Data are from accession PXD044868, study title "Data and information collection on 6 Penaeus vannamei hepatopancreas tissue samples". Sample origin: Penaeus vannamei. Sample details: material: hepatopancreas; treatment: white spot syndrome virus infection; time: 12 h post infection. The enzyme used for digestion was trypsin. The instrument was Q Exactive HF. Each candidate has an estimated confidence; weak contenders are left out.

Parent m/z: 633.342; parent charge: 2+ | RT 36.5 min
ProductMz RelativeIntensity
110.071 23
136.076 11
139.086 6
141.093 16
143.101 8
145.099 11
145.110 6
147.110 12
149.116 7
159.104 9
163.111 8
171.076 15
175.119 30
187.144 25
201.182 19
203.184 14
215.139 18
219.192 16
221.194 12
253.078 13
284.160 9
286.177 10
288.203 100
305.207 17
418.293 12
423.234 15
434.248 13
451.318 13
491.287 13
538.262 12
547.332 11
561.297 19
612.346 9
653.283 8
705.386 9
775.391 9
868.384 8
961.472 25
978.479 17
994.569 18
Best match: (+304.21)-WVDGTDIR 95%
Mods: an iTRAQ 8-plex tag on the N-terminus
Chemical formula: C49[13C]7H88N15[15N]O17
Calculated mass: 1264.6719 Da
Explained intensity: 31%
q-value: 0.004
Protein match: Lectin (C7M84_003721, A0A3R7PUQ6)
Species: Penaeus vannamei
Residues the ladder does not order: V2-D3, G4-D6
Peaks accounted for: 175.119: y(1) +R | 288.203: y(2) +I | 561.297: y(5) +GTD | 775.391: y(7) +VD | 491.287: b(1) +(+304.21)-W | 705.386: b(3) +VD | 978.479: b(6) +GTD